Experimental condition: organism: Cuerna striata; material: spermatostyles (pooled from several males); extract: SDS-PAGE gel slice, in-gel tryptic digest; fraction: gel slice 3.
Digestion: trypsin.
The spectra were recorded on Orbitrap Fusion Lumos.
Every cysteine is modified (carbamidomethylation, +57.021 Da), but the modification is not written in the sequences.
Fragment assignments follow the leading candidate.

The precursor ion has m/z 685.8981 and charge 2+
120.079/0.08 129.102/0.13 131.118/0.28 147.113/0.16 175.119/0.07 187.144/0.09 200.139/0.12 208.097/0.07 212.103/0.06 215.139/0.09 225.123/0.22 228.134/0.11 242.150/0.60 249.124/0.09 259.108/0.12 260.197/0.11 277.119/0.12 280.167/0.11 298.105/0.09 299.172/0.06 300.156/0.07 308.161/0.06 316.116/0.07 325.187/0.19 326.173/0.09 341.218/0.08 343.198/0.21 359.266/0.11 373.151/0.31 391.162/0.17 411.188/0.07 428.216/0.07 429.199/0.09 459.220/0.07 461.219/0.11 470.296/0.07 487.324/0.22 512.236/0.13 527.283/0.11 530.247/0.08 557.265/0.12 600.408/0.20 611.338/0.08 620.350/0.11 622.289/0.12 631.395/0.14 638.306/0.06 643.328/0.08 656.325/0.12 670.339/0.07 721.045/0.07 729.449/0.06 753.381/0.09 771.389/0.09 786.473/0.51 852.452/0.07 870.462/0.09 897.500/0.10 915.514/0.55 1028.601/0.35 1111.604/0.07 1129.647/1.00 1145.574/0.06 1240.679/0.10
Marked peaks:
- y(1) +K, 147.113
- y(2) +L, 260.197
- y(3) +V, 359.266
- y(4) +Q, 487.324
- y(5) +I, 600.408
- y(6) +E, 729.449
- y(7) +G, 786.473
- y(8) +E, 915.514
- y(9) +L, 1028.601
- y(10) +T, 1129.647
- b(2) +IQ, 242.150
- b(3) +T, 343.198
- b(7), 771.389
- b(10) +IQV, 1111.604
- y(1)-H2O, 129.102
- y(4)-NH3, 470.296
- y(8)-H2O, 897.500
- y(11)-NH3, 1240.679
- y(11)-H2O(2+), 620.350
- b(2)-NH3, 225.123
- b(3)-H2O, 325.187
- b(3)-NH3, 326.173
- b(7)-H2O, 753.381
- int TL-CO, 187.144
- int QV-CO, 200.139
- int TL, 215.139
- int QV, 228.134
- int EGE-H2O, 298.105
- int LEG, 300.156
- int EGE, 316.116
- int IQV, 341.218
- int GEIQ, 428.216
- int LEGE, 429.199
First choice: IQTLEGEIQVLK
Match confidence: 0.99
Molecular formula: C61H107N15O20
Matched intensity: 66%
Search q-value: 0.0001
Protein match: c-Myc-binding protein (g.16674, A0A1B6GYV9)
Position in protein: 76-87